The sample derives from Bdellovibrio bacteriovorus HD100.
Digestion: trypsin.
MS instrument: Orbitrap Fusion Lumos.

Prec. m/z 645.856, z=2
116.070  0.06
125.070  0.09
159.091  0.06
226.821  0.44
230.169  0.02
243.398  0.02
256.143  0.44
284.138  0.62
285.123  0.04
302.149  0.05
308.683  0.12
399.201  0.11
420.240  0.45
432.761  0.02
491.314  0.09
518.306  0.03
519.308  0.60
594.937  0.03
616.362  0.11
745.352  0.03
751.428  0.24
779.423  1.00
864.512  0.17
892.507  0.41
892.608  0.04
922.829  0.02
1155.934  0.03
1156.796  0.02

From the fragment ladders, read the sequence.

The precursor ion at m/z 645.856 carries charge 2+, so its neutral mass is 1289.697 Da.

The y series is read from the C-terminus and starts from water plus a proton (19.018):
y1 116.070: +97.052 = P
y2 302.149: +186.079 = W
y3 399.201: +97.052 = P
What remains between the final y ion and the whole peptide (MH+)? 891.50 = a gap, not read here

Starting from a proton (1.007), the b series reads from the N-terminus:
b1 420.240: +419.233 = D with the terminal +304.21
b2 519.308: +99.068 = V
b3 616.362: +97.054 = P
b4 779.423: +163.061 = Y
b5 892.507: +113.084 = L/I
Taking water and the last b ion from MH+ leaves 380.19 = a gap, not read here

Matched to (tmtpro)-DVPYIPWP, 1289.698 Da calc. These steps cannot tell L from I.

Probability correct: 99%
Peak annotations:
- y1, 116.070
- immonium W, 159.091
- y2-18, 284.138
- y2, 302.149
- y3, 399.201
- b1, 420.240
- a2, 491.314
- b2, 519.308
- b3, 616.362
- a4, 751.428
- b4, 779.423
- a5, 864.512
- b5, 892.507